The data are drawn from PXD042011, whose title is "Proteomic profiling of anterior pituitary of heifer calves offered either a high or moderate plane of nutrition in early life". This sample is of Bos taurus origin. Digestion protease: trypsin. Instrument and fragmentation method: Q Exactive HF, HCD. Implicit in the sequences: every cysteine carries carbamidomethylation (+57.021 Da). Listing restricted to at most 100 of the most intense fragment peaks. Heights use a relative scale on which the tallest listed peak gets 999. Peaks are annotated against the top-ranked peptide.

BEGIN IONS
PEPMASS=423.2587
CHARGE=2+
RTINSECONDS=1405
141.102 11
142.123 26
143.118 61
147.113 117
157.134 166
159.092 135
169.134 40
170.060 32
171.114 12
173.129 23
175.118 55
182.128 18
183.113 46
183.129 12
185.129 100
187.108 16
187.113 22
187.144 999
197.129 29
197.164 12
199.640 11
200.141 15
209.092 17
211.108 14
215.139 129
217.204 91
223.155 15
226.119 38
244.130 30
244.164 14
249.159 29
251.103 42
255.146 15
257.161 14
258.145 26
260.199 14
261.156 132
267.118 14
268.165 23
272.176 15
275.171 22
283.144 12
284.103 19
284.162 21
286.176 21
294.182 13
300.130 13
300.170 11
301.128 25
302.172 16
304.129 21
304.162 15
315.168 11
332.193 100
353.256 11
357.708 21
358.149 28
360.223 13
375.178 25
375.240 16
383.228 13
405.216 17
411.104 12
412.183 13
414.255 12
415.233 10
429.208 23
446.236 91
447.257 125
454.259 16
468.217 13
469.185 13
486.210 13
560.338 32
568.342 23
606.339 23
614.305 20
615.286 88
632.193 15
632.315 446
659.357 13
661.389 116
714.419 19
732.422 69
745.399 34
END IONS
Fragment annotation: 147.11 -> y1 +K, 261.16 -> y2 +N, 360.22 -> y3 +V, 447.26 -> y4 +S, 560.34 -> y5 +I, 661.39 -> y6 +T, 732.42 -> y7 +A, 185.13 -> b2 +LA, 286.18 -> b3 +T, 244.13 -> y2-NH3, 714.42 -> y7-H2O, 357.71 -> y7-H2O++, 268.17 -> b3-H2O, 157.13 -> a2, 414.26 -> precursor-H2O++, 284.16 -> TIS-H2O internal, 302.17 -> TIS internal
Interpretation: LATISVNK
Match probability: 99%
PTMs: none | Explained intensity: 24% | Protein match: Prenylcysteine oxidase 1-like (PCYOX1L, Q0P5H1) | Neutral mass: 844.503 Da | Order not shown by the fragments: none